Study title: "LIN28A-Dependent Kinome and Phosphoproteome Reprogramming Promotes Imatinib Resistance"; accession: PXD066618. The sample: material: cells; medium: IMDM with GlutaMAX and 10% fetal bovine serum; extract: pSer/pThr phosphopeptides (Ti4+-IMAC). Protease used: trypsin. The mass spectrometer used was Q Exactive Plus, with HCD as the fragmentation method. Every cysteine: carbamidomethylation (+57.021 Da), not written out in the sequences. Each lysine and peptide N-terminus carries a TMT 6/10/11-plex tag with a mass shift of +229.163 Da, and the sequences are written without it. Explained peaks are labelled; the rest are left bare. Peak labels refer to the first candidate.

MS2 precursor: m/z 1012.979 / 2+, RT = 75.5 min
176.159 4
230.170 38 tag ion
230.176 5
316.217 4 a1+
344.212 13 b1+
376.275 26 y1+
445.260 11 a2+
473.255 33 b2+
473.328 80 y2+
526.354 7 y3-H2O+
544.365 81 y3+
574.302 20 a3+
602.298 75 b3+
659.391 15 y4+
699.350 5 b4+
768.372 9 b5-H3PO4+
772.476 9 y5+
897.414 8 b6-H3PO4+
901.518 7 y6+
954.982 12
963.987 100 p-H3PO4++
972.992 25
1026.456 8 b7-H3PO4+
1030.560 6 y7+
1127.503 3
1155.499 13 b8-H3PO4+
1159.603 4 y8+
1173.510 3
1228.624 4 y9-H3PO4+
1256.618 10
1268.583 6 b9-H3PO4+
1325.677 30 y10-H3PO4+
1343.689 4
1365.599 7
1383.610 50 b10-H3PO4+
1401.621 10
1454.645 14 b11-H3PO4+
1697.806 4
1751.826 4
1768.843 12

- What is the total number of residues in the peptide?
  Its length is 13 residues.

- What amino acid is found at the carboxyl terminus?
  The residue is lysine (K).

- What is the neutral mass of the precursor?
  2023.943 Da = 2 × (m/z − 1.00728).

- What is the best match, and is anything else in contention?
  NEEPS[Phospho]EEEIDAPK, probability 0.99

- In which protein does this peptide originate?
  Nucleolar RNA helicase 2 (DDX21, Q9NR30), residues 117 to 129.

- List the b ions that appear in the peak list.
  b1, b2, b3 and b4.

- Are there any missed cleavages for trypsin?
  Missed cleavages: none.